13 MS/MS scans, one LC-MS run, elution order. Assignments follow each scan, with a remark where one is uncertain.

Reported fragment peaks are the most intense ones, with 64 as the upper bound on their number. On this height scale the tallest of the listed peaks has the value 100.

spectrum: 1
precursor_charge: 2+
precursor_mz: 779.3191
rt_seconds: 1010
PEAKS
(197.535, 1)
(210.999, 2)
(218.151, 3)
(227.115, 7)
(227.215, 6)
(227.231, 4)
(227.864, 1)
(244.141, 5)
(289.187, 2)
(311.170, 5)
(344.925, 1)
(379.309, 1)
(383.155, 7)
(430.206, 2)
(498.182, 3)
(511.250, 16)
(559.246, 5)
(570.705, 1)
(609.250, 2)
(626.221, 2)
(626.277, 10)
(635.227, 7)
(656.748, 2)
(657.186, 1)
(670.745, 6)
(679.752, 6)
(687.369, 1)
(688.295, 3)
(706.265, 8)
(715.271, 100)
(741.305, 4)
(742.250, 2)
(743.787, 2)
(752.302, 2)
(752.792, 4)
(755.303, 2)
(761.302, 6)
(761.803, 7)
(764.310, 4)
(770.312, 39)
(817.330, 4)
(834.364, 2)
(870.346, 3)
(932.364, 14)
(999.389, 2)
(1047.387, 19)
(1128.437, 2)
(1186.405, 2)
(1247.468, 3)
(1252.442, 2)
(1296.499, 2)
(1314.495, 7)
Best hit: SRGEEEEDDAEAAK plus a sodium ion in place of a proton (+21.982 Da), site not determined
Reliability: very likely, 90%
Protein's organism: Danio rerio
Peaks accounted for: {"y2": 218.151, "b2-NH3": 227.115, "b2": 244.141, "y3": 289.187, "b4": 430.206, "y5": 511.250, "b5": 559.246, "y6-NH3": 609.250, "b11-H2O²⁺": 626.221, "y6": 626.277, "b11²⁺": 635.227, "b12²⁺": 670.745, "b6": 688.295, "b13²⁺": 706.265, "y7": 741.305, "precursor-H2O²⁺": 770.312, "b7": 817.330, "y8": 870.346, "b8": 932.364, "y9": 999.389, "b9": 1047.387, "y10": 1128.437, "y12": 1314.495}

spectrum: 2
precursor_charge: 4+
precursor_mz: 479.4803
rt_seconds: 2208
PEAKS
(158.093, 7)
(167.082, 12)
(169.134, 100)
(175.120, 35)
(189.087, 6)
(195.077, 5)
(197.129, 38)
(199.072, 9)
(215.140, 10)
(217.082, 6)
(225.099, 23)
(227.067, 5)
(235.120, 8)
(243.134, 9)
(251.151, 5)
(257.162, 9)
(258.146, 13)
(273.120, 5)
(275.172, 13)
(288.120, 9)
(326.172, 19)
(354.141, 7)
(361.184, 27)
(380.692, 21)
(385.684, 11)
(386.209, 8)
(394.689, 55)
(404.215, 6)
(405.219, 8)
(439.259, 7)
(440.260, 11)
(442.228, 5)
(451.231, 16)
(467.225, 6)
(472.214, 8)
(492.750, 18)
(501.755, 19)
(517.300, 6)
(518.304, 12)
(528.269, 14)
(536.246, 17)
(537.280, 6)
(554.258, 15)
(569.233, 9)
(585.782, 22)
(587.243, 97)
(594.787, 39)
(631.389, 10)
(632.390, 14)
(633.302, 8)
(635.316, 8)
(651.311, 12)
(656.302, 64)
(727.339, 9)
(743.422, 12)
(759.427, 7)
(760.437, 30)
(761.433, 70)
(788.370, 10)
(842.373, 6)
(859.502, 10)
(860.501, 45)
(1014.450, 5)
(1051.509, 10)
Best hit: HSEISPHLTADAPSE(-18.01)ADR
Reliability: toss-up, 55%
Alternative assignments: HSEISPHLTADAPS(-18.01)EADR [long shot, 35%]
Same sequence; the site is what is uncertain.
Protein's organism: Danio rerio
Peaks accounted for for the leading candidate: {"y1-NH3": 158.093, "y1": 175.120, "SE-CO internal": 189.087, "LT-H2O internal": 197.129, "SE(-18.01) internal": 199.072, "LT internal": 215.140, "SE internal": 217.082, "b2": 225.099, "PH internal": 235.120, "EI internal": 243.134, "HL internal": 251.151, "y2-NH3": 273.120, "TAD internal": 288.120, "b3": 354.141, "y3": 361.184, "b7-H2O²⁺": 385.684, "b7²⁺": 394.689, "b8-H2O²⁺": 442.228, "b8²⁺": 451.231, "b4": 467.225, "y4": 472.214, "b9-H2O²⁺": 492.750, "b9²⁺": 501.755, "b10-H2O²⁺": 528.269, "b5-H2O": 536.246, "b5": 554.258, "b11-H2O²⁺": 585.782, "b11²⁺": 594.787, "b6-H2O": 633.302, "PHLTAD internal": 635.316, "b6": 651.311, "y6": 656.302, "y7": 727.339, "b7": 788.370, "y8": 842.373, "y10": 1014.450}

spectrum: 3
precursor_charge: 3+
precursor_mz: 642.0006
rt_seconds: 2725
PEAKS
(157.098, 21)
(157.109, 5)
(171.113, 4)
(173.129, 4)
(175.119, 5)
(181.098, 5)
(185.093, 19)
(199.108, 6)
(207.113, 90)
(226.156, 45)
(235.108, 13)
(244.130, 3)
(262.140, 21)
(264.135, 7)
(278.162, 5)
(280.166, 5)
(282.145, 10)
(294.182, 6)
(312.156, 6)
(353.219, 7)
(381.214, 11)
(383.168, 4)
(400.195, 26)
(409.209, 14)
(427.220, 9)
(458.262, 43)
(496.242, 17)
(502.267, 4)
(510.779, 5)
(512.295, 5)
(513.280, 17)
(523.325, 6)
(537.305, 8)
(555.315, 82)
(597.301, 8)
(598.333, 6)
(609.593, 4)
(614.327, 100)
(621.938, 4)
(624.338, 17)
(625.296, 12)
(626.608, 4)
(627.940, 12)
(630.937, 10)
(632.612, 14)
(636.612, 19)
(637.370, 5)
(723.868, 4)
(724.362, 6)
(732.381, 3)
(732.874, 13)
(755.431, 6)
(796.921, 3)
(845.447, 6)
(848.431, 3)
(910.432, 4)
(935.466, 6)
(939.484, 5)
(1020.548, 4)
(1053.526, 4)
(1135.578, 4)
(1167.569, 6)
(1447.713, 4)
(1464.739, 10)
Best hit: AYPKPTVNNN(-17.03)SISPPVDK
Reliability: toss-up, 50%
Alternative assignments: AYPKPTVNN(-17.03)NSISPPVDK [long shot, 15%]; AYPKPTVN(-17.03)NNSISPPVDK [long shot, 5%]
Same sequence; the site is what is uncertain.
Peaks accounted for for the leading candidate: {"SP-CO internal": 157.098, "PT-CO internal": 171.113, "PT-H2O internal": 181.098, "SP internal": 185.093, "PT internal": 199.108, "a2": 207.113, "PK internal": 226.156, "b2": 235.108, "y2-H2O": 244.130, "y2": 262.140, "SPP-H2O internal": 264.135, "y5²⁺": 278.162, "SPP internal": 282.145, "PPV internal": 294.182, "PVD internal": 312.156, "SPPV internal": 381.214, "PPVD internal": 409.209, "y4": 458.262, "PKPTV internal": 523.325, "y5-H2O": 537.305, "y5": 555.315, "y6-H2O": 624.338, "PKPTVN internal": 637.370, "y14-H2O²⁺": 723.868, "y14-NH3²⁺": 724.362, "y14²⁺": 732.874, "y7": 755.431, "y15²⁺": 796.921, "y16²⁺": 845.447, "y9": 939.484, "y10": 1053.526, "y11": 1167.569, "y14-NH3": 1447.713, "y14": 1464.739}

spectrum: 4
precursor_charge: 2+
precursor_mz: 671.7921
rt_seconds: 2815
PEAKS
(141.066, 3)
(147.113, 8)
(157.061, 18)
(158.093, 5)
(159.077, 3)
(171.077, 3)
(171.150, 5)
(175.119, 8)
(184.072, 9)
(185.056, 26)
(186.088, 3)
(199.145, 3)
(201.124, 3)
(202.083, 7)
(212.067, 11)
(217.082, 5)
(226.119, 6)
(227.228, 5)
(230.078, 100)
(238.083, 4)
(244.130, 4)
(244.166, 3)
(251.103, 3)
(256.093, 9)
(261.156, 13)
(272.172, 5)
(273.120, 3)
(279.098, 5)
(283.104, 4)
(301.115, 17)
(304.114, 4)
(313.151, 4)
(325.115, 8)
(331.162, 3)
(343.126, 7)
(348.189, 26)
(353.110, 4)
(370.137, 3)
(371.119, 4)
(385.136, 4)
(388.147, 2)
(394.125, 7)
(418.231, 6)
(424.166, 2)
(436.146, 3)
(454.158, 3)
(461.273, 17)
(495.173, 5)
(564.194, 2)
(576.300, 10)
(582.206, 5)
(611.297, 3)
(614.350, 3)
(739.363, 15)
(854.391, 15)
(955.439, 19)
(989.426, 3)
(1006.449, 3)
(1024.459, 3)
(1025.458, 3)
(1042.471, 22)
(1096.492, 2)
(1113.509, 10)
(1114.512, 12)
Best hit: N(+0.98)NASTDYDLSNK
Reliability: toss-up, 55%
Alternative assignments: NN(+0.98)ASTDYDLSNK [toss-up, 40%]
Same sequence; the site is what is uncertain.
Protein's organism: Danio rerio
Peaks accounted for for the leading candidate: {"AS-H2O internal": 141.066, "y1": 147.113, "NA-CO internal": 158.093, "AS internal": 159.077, "NA internal": 186.088, "LS internal": 201.124, "a2": 202.083, "b2-H2O": 212.067, "TD internal": 217.082, "b2": 230.078, "y2-NH3": 244.130, "DY-CO internal": 251.103, "y2": 261.156, "a3": 273.120, "DY internal": 279.098, "b3-H2O": 283.104, "b3": 301.115, "STD internal": 304.114, "y3-NH3": 331.162, "y3": 348.189, "b4-H2O": 370.137, "b4-NH3": 371.119, "b4": 388.147, "DYD internal": 394.125, "y4": 461.273, "TDYD internal": 495.173, "y5": 576.300, "y6": 739.363, "y7": 854.391, "y8": 955.439, "y9-H2O": 1024.459, "y9-H2O 13C": 1025.458, "y9": 1042.471, "y10-NH3": 1096.492, "y10": 1113.509, "y10 13C": 1114.512}

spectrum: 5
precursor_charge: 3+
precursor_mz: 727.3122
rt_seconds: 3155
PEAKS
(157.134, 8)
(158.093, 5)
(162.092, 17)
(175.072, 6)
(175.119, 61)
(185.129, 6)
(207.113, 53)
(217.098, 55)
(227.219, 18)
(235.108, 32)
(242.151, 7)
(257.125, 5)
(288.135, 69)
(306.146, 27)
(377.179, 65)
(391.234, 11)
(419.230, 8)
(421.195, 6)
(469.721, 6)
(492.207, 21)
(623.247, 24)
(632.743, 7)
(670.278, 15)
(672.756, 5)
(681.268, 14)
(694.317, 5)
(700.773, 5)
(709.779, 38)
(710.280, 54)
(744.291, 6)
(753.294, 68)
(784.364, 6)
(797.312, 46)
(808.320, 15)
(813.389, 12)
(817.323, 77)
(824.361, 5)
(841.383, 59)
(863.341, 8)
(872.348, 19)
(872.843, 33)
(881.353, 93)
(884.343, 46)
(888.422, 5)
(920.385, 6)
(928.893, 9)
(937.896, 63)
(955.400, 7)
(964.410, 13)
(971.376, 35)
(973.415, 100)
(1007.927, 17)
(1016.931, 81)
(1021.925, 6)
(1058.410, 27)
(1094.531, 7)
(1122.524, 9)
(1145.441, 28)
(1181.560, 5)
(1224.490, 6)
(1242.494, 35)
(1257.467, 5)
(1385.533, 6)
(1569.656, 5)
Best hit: unassigned

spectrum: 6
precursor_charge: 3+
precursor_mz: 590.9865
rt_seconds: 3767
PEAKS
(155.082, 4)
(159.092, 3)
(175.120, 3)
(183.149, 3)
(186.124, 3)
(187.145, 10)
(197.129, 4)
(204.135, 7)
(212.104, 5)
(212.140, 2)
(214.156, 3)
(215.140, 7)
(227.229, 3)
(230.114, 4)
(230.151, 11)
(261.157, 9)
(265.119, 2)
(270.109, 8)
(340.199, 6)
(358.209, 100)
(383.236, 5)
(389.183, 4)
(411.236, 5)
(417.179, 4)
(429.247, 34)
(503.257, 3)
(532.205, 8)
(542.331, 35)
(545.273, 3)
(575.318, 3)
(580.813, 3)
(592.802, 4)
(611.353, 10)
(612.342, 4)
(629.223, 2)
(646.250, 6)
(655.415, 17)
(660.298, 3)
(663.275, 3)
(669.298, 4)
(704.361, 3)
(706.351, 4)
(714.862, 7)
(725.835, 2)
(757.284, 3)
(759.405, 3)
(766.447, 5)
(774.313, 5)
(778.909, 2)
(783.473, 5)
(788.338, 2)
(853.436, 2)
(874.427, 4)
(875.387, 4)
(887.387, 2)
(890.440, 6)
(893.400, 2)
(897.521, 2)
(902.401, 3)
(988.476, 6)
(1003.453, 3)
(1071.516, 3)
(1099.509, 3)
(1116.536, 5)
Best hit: ITKPGDFN(+0.98)NQLLAPGGK
Reliability: very likely, 95%
Chemical formula: C79H127N21O25 | Monoisotopic mass: 1769.9312 Da | Protein's organism: Danio rerio | Stretches of unproven order: I1-T2, P4-D6, G16-K17
Peaks accounted for: {"PG internal": 155.082, "y2-H2O": 186.124, "a2": 187.145, "b2-H2O": 197.129, "y2": 204.135, "PGG internal": 212.104, "TK-H2O internal": 212.140, "b2": 215.140, "TK internal": 230.151, "y3": 261.157, "PGD internal": 270.109, "y4-H2O": 340.199, "y4": 358.209, "PGDF internal": 417.179, "y5": 429.247, "PGDFN(+0.98) internal": 532.205, "y6": 542.331, "b6": 612.342, "PGDFN(+0.98)N internal": 646.250, "y7": 655.415, "y14-NH3²⁺": 706.351, "y14²⁺": 714.862, "b7": 759.405, "y8-NH3": 766.447, "y15²⁺": 778.909, "y8": 783.473, "b8": 874.427, "y9": 897.521, "b9": 988.476, "b10-NH3": 1099.509, "b10": 1116.536}

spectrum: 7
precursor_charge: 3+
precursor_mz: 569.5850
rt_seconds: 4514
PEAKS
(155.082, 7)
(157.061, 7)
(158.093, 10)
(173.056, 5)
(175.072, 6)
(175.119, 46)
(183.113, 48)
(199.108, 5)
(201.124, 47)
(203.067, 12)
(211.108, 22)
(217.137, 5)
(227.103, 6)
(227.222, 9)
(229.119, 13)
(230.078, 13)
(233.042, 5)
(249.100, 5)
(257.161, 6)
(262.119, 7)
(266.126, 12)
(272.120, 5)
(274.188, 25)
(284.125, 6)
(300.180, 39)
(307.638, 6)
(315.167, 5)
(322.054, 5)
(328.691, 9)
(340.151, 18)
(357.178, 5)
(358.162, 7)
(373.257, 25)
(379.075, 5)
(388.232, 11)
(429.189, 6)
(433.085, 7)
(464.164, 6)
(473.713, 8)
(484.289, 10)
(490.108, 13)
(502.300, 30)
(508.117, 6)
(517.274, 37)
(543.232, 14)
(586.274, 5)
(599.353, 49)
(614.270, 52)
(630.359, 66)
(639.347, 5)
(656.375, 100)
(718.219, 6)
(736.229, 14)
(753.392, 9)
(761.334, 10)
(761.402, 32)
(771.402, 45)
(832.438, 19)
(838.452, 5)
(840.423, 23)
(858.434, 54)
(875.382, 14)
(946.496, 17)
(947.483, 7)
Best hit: EVEC[+45.9877]N[+0.9840]GGLSDGPEVVR
Reliability: very likely, 85%
Protein's organism: Danio rerio
Peaks accounted for: {"GP internal": 155.082, "y1-NH3": 158.093, "N[+0.9840]G internal": 173.056, "SD-CO internal": 175.072, "y1": 175.119, "PE-CO internal": 199.108, "a2": 201.124, "SD internal": 203.067, "b2-H2O": 211.108, "PE internal": 227.103, "b2": 229.119, "N[+0.9840]GG internal": 230.078, "y2-NH3": 257.161, "y2": 274.188, "GPE internal": 284.125, "y5²⁺": 300.180, "GGLS internal": 315.167, "C[+45.9877]N[+0.9840]G internal": 322.054, "y6²⁺": 328.691, "b3-H2O": 340.151, "b3": 358.162, "y3": 373.257, "C[+45.9877]N[+0.9840]GG internal": 379.075, "y4-H2O": 484.289, "y4": 502.300, "y5": 599.353, "y6-NH3": 639.347, "y6": 656.375, "b7-H2O": 718.219, "b7": 736.229, "y7-H2O": 753.392, "y7": 771.402, "y8-H2O": 840.423, "y8": 858.434}

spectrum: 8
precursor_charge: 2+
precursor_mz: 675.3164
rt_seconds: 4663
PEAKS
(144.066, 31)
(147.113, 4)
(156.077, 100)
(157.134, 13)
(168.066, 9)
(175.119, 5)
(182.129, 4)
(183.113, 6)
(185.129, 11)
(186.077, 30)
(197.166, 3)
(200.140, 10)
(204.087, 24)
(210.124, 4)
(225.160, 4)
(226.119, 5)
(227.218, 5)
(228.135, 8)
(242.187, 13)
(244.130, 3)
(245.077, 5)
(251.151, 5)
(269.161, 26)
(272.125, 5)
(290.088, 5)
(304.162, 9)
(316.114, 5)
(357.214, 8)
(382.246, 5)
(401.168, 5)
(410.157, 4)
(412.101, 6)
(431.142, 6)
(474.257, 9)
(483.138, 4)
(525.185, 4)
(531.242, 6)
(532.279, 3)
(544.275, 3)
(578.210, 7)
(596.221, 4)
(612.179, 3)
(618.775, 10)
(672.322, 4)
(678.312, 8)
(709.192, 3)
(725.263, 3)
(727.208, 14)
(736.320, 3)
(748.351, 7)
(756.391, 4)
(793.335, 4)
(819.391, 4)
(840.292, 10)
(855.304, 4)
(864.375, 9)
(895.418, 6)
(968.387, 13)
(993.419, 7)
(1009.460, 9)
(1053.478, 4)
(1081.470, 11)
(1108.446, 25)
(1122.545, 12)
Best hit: LKDEADFC[+45.9877]IIH
Reliability: very likely, 90%
Protein's organism: Danio rerio
Peaks accounted for: {"y1": 156.077, "b2-NH3": 225.160, "b2": 242.187, "KD internal": 244.130, "DE internal": 245.077, "y2-H2O": 251.151, "y2": 269.161, "DEA internal": 316.114, "b3": 357.214, "y3": 382.246, "FC[+45.9877]I internal": 410.157, "DFC[+45.9877] internal": 412.101, "DEAD internal": 431.142, "ADFC[+45.9877] internal": 483.138, "DFC[+45.9877]I internal": 525.185, "y4": 531.242, "y10²⁺": 618.775, "b6": 672.322, "y5": 678.312, "y6": 793.335, "b7": 819.391, "y7": 864.375, "b8": 968.387, "y8": 993.419, "a9": 1053.478, "b9": 1081.470, "y9": 1108.446}

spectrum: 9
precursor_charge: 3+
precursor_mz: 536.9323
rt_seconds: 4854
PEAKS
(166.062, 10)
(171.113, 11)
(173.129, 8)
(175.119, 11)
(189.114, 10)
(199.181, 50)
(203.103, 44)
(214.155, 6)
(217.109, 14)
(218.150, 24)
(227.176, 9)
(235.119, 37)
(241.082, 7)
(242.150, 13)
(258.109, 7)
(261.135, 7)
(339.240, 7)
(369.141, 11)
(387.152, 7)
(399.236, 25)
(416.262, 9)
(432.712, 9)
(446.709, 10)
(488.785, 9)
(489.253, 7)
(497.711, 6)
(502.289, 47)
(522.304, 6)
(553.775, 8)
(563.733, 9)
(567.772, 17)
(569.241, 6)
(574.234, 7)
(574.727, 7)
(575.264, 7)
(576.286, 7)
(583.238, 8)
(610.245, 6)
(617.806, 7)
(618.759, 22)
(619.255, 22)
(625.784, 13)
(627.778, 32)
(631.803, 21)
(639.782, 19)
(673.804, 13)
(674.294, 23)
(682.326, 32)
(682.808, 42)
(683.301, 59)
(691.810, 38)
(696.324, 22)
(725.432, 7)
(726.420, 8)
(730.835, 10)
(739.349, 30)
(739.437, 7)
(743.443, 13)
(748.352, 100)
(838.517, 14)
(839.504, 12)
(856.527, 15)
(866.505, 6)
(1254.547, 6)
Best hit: no peptide assigned

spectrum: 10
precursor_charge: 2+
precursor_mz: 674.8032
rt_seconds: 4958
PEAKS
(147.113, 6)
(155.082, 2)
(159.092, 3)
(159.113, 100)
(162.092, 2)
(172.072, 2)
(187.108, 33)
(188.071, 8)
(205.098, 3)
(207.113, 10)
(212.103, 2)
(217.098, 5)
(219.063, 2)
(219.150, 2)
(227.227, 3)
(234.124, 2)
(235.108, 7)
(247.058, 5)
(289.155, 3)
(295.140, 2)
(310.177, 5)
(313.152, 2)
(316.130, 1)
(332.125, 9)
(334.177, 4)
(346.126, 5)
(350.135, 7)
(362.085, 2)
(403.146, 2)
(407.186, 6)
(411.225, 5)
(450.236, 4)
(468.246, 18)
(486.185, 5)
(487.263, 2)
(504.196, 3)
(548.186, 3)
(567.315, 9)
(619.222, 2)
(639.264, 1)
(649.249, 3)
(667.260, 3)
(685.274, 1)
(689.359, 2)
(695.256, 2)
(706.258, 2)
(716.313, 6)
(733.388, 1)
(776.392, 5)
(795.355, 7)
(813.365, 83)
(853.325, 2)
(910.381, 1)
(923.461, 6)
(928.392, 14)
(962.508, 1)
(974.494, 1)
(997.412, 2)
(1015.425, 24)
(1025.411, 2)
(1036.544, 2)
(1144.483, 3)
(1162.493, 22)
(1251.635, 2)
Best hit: SVFSDPC[+45.9877]VGTYK
Reliability: very likely, 90%
Peaks accounted for: {"y1": 147.113, "a2": 159.113, "b2": 187.108, "FS-CO internal": 207.113, "FS-H2O internal": 217.098, "PC[+45.9877]-CO internal": 219.063, "FS internal": 235.108, "PC[+45.9877] internal": 247.058, "y2": 310.177, "FSD-H2O internal": 332.125, "b3": 334.177, "PC[+45.9877]V internal": 346.126, "FSD internal": 350.135, "DPC[+45.9877] internal": 362.085, "PC[+45.9877]VG internal": 403.146, "y7²⁺": 407.186, "y3": 411.225, "y4-H2O": 450.236, "y4": 468.246, "PC[+45.9877]VGT internal": 504.196, "y5": 567.315, "PC[+45.9877]VGTY internal": 667.260, "y6": 716.313, "y7-H2O": 795.355, "y7": 813.365, "y8-H2O": 910.381, "y8": 928.392, "y9-H2O": 997.412, "y9": 1015.425, "y10-H2O": 1144.483, "y10": 1162.493}

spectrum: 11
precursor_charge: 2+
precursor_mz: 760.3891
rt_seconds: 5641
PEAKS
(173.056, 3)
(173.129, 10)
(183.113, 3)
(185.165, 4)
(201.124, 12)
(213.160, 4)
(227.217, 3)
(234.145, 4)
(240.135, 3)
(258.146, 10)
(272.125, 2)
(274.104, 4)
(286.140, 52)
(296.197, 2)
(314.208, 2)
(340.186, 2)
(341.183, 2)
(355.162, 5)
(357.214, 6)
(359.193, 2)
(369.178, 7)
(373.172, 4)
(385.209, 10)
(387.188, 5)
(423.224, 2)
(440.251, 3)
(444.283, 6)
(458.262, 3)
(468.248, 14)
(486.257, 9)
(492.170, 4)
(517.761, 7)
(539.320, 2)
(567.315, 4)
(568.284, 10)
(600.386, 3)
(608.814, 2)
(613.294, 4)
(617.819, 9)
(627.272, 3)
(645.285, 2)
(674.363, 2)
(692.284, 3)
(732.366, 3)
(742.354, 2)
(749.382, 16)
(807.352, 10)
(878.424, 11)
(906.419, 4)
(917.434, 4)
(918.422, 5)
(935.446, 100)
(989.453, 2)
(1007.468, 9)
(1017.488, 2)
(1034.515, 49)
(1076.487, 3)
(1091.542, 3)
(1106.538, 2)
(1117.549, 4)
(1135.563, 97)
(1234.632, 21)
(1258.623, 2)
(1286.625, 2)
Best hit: GDIVTVGEC[+45.9877]RPLSK
Reliability: very likely, 90%
Protein's organism: Danio rerio
Peaks accounted for: {"b2": 173.056, "VT-CO internal": 173.129, "VT-H2O internal": 183.113, "IV-CO internal": 185.165, "VT internal": 201.124, "IV internal": 213.160, "y2": 234.145, "a3": 258.146, "b3": 286.140, "IVT-H2O internal": 296.197, "IVT internal": 314.208, "a4": 357.214, "b4": 385.209, "TVGE internal": 387.188, "y4": 444.283, "a5": 458.262, "b5-H2O": 468.248, "b5": 486.257, "GEC[+45.9877]R internal": 492.170, "y9²⁺": 517.761, "b6-H2O": 567.315, "y10²⁺": 568.284, "y5": 600.386, "y11-H2O²⁺": 608.814, "y11²⁺": 617.819, "y12²⁺": 674.363, "y6": 749.382, "y7": 878.424, "y8-H2O": 917.434, "y8-NH3": 918.422, "y8": 935.446, "y9-NH3": 1017.488, "y9": 1034.515, "b10": 1076.487, "y10-H2O": 1117.549, "y10": 1135.563, "y11": 1234.632, "b12": 1286.625}

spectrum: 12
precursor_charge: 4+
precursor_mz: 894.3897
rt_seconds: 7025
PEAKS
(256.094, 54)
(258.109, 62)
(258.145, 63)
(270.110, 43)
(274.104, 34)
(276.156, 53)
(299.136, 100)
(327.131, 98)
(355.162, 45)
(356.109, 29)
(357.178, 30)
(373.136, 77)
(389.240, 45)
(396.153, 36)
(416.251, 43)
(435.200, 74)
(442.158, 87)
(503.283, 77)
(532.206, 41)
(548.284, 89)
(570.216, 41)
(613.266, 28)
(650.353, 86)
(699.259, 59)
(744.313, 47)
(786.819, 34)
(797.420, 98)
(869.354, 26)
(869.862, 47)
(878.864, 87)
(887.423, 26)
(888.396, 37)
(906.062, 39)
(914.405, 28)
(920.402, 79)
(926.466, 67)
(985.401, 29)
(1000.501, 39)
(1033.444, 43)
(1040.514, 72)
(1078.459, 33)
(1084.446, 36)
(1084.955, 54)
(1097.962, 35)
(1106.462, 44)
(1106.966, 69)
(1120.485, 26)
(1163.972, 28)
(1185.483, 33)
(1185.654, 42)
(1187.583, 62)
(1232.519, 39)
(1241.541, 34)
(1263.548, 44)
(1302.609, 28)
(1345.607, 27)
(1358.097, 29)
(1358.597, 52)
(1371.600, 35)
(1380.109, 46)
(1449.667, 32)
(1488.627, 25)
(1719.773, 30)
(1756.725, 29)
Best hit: ESGADQEVPHAELPEQTPGDFDFNEFFNLEK, carrying a potassium ion in place of a proton (+37.956 Da) at an undetermined site
Reliability: toss-up, 40%
Peaks accounted for: {"b3-H2O": 256.094, "QE internal": 258.109, "y2-H2O": 258.145, "b3": 274.104, "y2": 276.156, "b4-H2O": 327.131, "PEQ internal": 355.162, "QEV internal": 357.178, "DQE internal": 373.136, "y3": 389.240, "PHAE internal": 435.200, "b5-H2O": 442.158, "y4": 503.283, "PHAEL internal": 548.284, "b6-H2O": 570.216, "y5": 650.353, "b7-H2O": 699.259, "y6": 797.420, "y14-H2O²⁺": 869.862, "y14²⁺": 878.864, "y23³⁺": 920.402, "y7": 926.466, "y8": 1040.514, "y18-NH3²⁺": 1097.962, "y18²⁺": 1106.462, "y18²⁺ 13C": 1106.966, "b22-H2O²⁺": 1185.483, "y9": 1187.583, "b12-H2O": 1232.519, "y10": 1302.609, "b13-H2O": 1345.607, "y23-NH3²⁺": 1371.600, "y23²⁺": 1380.109, "y11": 1449.667, "y14": 1756.725}

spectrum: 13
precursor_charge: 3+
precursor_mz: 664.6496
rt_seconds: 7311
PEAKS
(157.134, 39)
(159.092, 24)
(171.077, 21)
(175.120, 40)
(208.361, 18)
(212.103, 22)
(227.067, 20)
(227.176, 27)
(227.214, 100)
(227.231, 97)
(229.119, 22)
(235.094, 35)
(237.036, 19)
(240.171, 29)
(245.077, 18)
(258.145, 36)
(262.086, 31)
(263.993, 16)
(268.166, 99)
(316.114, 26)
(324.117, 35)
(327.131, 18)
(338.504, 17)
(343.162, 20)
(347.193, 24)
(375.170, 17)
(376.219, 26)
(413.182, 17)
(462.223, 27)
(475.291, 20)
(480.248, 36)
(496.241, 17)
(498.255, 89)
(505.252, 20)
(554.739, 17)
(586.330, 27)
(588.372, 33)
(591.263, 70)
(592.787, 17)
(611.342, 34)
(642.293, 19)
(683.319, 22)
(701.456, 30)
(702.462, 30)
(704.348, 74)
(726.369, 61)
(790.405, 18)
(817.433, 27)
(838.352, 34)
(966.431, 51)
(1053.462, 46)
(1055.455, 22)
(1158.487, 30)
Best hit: [+26.0157]-IQTELDNVSC[+45.9877]LLEDAEK
Reliability: toss-up, 40%
Peaks accounted for: {"ED-H2O internal": 227.067, "LL internal": 227.176, "LD internal": 229.119, "SC[+45.9877] internal": 237.036, "a2": 240.171, "ED internal": 245.077, "y2-H2O": 258.145, "b2": 268.166, "EDA internal": 316.114, "LDN internal": 343.162, "y3": 347.193, "y4": 462.223, "b4-H2O": 480.248, "b4": 498.255, "y5": 591.263, "b5": 611.342, "y6": 704.348, "b6": 726.369, "y7": 817.433, "y8": 966.431, "y9": 1053.462, "b10-NH3": 1158.487}

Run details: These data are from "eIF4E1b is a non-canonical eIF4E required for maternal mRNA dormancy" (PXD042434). Sample organism: Danio rerio. The study asks how the germline-specific cap-binding protein eIF4E1b stores and represses maternal mRNAs in zebrafish. Interaction partners were identified by anti-GFP immunoprecipitation with mass spectrometry from oocytes and embryos expressing GFP-tagged eIF4E1b or eIF4E1c, with wild-type lysates as bead controls. TMT proteomics of embryo stages and proteomics of mutant gonads were also performed. The protease used was trypsin. Fragmented using HCD.